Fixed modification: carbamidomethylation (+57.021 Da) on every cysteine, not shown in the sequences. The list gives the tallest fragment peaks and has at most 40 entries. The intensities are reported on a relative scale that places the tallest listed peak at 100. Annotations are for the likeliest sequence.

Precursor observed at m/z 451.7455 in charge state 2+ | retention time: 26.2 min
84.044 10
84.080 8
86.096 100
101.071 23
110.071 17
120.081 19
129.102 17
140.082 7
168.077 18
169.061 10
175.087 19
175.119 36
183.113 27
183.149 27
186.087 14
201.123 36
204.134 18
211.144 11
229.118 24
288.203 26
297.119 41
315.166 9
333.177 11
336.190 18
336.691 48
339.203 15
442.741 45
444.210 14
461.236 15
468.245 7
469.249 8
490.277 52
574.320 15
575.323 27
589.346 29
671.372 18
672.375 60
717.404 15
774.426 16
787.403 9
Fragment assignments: {"y1": 175.119, "y2": 288.203, "y3": 490.277, "y4": 589.346, "y5": 717.404, "y6": 774.426, "b2": 186.087, "b2-H2O": 168.077, "b2-NH3": 169.061, "b3-NH3": 297.119, "a1": 101.071, "parent-H2O 2+": 442.741, "immonium Q-NH3": 84.044, "immonium L/I": 86.096}
Candidates:
1) QGQVW(ox)IR - good
Monoisotopic mass: 901.4770 Da
Explained intensity: 46%
Bonds covered: 6 of 6
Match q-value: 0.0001
Protein: Large ribosomal subunit protein uL16 (rplP, A0A0H5B2S9)
Location: 62-68
Taxon: Prevotella intermedia
Order not shown by the fragments: none

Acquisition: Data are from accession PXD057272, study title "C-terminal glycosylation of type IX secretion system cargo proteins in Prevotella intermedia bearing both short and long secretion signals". The biological source of the sample is Prevotella intermedia ATCC 25611 = DSM 20706. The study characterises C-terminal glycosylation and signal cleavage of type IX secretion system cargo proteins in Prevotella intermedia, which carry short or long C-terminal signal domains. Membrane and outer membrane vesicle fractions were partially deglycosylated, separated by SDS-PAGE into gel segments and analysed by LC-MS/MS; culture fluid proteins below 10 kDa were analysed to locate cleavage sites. Proteolysis: trypsin. Run on Orbitrap Fusion Lumos.